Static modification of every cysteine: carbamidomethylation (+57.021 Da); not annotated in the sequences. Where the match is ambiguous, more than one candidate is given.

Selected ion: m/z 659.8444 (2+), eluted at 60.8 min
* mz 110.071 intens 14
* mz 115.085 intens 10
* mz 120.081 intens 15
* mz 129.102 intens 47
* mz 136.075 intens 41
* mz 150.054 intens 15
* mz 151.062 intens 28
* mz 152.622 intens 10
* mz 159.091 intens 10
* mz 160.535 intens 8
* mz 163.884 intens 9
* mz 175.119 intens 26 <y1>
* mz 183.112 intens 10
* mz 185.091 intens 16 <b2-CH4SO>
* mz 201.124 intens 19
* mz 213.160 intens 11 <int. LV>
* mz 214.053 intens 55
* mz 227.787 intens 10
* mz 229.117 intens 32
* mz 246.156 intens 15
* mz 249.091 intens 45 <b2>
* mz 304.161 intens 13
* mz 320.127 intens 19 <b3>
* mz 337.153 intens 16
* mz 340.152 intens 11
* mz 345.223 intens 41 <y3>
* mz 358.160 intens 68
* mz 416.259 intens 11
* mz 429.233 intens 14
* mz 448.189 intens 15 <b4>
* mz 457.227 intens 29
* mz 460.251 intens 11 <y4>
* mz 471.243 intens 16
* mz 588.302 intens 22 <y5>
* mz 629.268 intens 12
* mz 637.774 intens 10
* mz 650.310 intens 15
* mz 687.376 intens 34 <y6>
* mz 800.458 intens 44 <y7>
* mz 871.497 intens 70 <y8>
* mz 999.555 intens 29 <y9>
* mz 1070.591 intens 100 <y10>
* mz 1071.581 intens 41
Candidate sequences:
1. TM(ox)AQALVQDGIR (99%)
Modified residues: oxidation on M2 | Molecular formula: C54H95N17O19S | Calculated mass: 1317.6711 Da | Error: +2.4 ppm | Backbone bonds with an ion: 9 of 11 | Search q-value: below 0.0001 | Protein match: Short chain dehydrogenase (BATR1942_20815, A0ABN3ZJG4) | Protein's organism: Bacillus atrophaeus

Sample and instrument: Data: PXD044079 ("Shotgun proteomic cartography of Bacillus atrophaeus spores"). Sampled organism(s): Bacillus atrophaeus ATCC 9372. Experimental condition: strain: ATCC 9372; material: spores; extract: SDS-PAGE single band, trypsin digest. The digestion used trypsin. The measurements were made on Q Exactive HF.